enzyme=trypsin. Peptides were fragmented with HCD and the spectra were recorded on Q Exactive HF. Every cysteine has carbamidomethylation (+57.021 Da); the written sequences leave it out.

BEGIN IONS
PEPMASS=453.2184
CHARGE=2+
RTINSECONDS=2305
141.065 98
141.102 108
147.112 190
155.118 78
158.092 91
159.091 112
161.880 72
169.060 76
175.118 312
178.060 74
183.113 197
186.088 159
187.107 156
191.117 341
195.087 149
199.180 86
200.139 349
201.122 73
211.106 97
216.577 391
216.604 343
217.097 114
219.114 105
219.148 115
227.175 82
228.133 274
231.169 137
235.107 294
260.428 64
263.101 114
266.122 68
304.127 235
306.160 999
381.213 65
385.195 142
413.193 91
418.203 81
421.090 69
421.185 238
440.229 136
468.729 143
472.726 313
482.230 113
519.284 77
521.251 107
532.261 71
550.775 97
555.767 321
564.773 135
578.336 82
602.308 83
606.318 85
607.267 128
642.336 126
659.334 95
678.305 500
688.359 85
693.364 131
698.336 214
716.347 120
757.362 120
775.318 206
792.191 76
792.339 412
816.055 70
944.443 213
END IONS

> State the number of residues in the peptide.
7 residues.

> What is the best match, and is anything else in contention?
INAWDMR - firm, 99%

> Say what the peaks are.
158.092 -> y1-NH3, 159.091 -> imm W, 175.118 -> y1, 200.139 -> a2, 211.106 -> b2-NH3, 228.133 -> b2, 306.160 -> y2, 421.185 -> y3, 607.267 -> y4, 678.305 -> y5, 775.318 -> y6-NH3, 792.339 -> y6

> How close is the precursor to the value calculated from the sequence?
That is an error of -0.3 ppm, since the calculated m/z is 453.2185.

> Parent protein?
Thimet oligopeptidase (THOP1, Q1JPJ8), residues 332 to 338.